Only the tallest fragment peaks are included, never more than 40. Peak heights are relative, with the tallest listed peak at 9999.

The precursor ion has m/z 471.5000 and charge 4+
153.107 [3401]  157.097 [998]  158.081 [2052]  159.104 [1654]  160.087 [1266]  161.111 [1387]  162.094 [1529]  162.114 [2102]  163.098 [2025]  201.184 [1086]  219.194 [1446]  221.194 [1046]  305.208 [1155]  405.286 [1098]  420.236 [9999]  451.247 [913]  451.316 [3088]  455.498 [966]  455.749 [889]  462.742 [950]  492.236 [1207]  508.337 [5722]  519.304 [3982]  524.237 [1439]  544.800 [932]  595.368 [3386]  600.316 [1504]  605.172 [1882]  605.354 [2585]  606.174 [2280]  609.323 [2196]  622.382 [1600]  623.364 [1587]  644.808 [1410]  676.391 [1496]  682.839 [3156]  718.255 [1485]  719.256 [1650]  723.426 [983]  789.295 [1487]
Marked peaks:
- b1, 420.236
- y1, 451.316
- parent-CH4SO^4+, 455.498
- parent-CH4SO^4+ M+1, 455.749
- y2, 508.337
- b2, 519.304
- b6^2+, 524.237
- y7^2+, 544.800
- y3, 595.368
- y8-H2O^2+, 600.316
- y8^2+, 609.323
- b8^2+, 644.808
- y9^2+, 682.839
- y4, 723.426
Likeliest peptide: (itraq8)-DVM(ox)EDHLQSGK(itraq8)
Assignment confidence: 0.99
Mods: an iTRAQ 8-plex tag on the N-terminus, oxidation on M3 and an iTRAQ 8-plex tag on K11
Calculated mass: 1881.9716 Da
Intensity explained: 49%
Bond coverage: 9 of 10
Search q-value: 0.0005
Species: Phaeodactylum tricornutum
Measured neutral mass: 1881.971 Da

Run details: Material from Phaeodactylum tricornutum was analysed. Sample conditions: material: cells. Protease used: trypsin. Source instrument: LTQ Orbitrap Velos.